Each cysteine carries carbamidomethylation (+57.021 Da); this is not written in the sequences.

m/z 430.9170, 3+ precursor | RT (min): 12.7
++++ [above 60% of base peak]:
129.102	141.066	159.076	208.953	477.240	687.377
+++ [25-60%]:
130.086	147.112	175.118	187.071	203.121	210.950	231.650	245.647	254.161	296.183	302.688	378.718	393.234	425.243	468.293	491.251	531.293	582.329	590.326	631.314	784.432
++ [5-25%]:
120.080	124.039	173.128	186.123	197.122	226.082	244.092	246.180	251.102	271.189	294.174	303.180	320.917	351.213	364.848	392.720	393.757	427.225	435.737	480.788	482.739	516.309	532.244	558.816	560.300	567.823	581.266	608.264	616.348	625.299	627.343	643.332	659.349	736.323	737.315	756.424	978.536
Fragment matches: y1 at 175.118 | y3 at 303.180 | y5 at 477.240 | y6 at 590.326 | y7 at 687.377 | y8 at 784.432 | y8++ at 392.720 | y10 at 978.536 | y11++ at 567.823 | b4++ at 254.161 | b5++ at 302.688 | b6++ at 351.213 | b11++ at 558.816 | b2-NH3 at 296.183 | b3-NH3 at 393.234 | b3-NH3++ at 197.122 | b4-NH3++ at 245.647 | b5-NH3++ at 294.174 | p-NH3+++ at 425.243
Best candidate: RRPPPPLSSAGR - very strong, 99%
PTMs: none
Formula: C55H95N21O15
Bond coverage: 8 of 11
Precursor neutral mass: 1289.729 Da

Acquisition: The sample under study is from Homo sapiens. Conditions of this sample: strain: Flp-In 293 T-REx; material: cells; genotype: BirA*-GR3KR SUMOylation-deficient glucocorticoid receptor (K277,293,703R), tetracycline-inducible; treatment: dexamethasone; time: 6 h; extract: Strep-Tactin biotin pull-down. Proteolysis: trypsin. Mass spectrometer: LTQ Orbitrap Elite. Fragmentation method: HCD.